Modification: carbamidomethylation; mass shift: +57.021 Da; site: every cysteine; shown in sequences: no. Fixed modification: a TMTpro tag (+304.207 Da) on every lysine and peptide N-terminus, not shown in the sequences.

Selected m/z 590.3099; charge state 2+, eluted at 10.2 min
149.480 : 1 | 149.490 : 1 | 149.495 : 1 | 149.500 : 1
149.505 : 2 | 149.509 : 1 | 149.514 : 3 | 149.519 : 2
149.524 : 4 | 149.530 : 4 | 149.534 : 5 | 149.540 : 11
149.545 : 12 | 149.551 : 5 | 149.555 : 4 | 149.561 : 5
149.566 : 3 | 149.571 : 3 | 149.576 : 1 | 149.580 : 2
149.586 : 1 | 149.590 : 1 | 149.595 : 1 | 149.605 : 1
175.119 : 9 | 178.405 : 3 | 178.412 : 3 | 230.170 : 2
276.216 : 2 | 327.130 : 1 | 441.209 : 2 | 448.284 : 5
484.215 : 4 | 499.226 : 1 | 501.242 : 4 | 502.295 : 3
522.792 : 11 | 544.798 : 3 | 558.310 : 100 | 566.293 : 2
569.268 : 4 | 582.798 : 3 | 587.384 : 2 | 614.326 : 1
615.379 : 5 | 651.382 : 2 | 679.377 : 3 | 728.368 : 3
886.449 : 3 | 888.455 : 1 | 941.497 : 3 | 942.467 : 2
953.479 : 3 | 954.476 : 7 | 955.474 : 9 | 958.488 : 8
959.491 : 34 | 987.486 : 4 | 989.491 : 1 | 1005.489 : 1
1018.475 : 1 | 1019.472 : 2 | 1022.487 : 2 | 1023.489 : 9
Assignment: M(ox)NIPGGDR
Confidence in the match: 0.65
Competing matches: none of these - 0.35
Observed mass: 1178.605 Da
Fragment ions: parent-CH4SO++ 558.310, y1 175.119, b3-CH4SO 615.379, y5-NH3 484.215, y5 501.242, b7-H2O 987.486, y7 728.368, b2-CH4SO 502.295, b3 679.377, b7-CH4SO 941.497, b2 566.293, a3 651.382, y6 614.326

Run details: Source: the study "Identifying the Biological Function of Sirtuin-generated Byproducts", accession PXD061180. Sample from Homo sapiens. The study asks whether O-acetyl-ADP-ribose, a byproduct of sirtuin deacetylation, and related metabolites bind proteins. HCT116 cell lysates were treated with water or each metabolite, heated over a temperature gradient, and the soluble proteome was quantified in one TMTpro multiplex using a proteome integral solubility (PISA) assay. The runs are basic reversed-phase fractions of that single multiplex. Experimental condition: strain: HCT116; material: cell lysate; extract: soluble fraction after 48-58 °C heat gradient; multiplexed treatments: water control, O-acetyl-ADP-ribose, ADP-ribose, nicotinamide, NAD, AMP (1 mM each). The proteins underwent trypsin digestion. Instrument: Orbitrap Fusion Lumos (fragmentation by HCD).